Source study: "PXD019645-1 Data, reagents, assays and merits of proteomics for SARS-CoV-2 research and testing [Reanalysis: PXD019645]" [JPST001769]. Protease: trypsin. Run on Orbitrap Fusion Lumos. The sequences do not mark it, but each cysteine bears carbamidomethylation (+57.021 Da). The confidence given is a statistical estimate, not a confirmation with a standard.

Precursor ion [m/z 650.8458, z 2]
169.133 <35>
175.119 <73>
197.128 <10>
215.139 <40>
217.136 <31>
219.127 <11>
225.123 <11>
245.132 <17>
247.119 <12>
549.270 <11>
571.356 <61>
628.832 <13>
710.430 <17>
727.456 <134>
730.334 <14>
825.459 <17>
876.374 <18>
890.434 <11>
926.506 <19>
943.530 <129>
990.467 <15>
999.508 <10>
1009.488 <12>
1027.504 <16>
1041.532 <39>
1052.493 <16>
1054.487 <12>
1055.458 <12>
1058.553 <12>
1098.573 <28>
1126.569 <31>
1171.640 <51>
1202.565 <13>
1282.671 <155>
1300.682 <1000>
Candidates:
#1 ELDTDRPSLVR, probability 0.99
Mods: none
Bond coverage: 7 of 10
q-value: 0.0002
Residues whose order the peaks leave open: T4-D5, P7-L9
Labelled peaks: parent = 1300.68, y6 = 727.46, y8 = 943.53, y1 = 175.12, y5 = 571.36, y10 = 1171.64, a2 = 215.14, y9-NH3 = 1041.53, b10 = 1126.57, a10 = 1098.57, y8-NH3 = 926.51, y7-NH3 = 825.46, y6-NH3 = 710.43, b9 = 1027.50, b6 = 730.33, b9-H2O = 1009.49, y9 = 1058.55, b2-H2O = 225.12, a9 = 999.51